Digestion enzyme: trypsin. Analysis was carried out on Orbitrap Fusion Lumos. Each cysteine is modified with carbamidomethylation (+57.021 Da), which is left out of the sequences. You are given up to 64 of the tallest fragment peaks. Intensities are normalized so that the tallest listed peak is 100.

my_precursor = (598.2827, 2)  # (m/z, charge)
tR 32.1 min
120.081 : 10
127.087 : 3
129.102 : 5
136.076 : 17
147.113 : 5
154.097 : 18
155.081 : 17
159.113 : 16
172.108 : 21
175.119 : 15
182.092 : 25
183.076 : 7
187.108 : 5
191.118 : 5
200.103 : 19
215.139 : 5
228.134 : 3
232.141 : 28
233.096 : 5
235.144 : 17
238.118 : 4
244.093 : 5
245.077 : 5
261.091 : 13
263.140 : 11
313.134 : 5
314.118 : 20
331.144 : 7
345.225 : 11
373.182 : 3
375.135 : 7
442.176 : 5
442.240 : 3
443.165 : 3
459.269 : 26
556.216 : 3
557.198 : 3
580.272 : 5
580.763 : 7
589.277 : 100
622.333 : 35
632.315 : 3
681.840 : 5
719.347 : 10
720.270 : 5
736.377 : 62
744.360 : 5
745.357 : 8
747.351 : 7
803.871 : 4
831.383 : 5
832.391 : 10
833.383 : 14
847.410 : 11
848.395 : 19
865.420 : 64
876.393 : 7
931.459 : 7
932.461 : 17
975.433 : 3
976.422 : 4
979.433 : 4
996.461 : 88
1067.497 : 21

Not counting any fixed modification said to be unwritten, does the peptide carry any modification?
No, none.

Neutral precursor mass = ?
1194.551 Da = 2 × (m/z − 1.00728).

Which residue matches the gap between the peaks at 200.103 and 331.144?
Difference 131.041, in line with methionine (M) (residue mass 131.040).

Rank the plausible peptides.
QAMENYNIGR
ID confidence: 99%

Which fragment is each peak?
175.119	y(1)
232.141	y(2)
345.225	y(3)
459.269	y(4)
622.333	y(5)
736.377	y(6)
865.420	y(7)
996.461	y(8)
1067.497	y(9)
200.103	b(2)
331.144	b(3)
442.240	y(4)-NH3
719.347	y(6)-NH3
847.410	y(7)-H2O
848.395	y(7)-NH3
979.433	y(8)-NH3
182.092	b(2)-H2O
183.076	b(2)-NH3
313.134	b(3)-H2O
314.118	b(3)-NH3
442.176	b(4)-H2O
443.165	b(4)-NH3
556.216	b(5)-H2O
557.198	b(5)-NH3
720.270	b(6)-NH3
172.108	a(2)
589.277	precursor-H2O++
228.134	NI internal
233.096	ME-CO internal
244.093	EN internal
261.091	ME internal
375.135	MEN internal
136.076	imm Y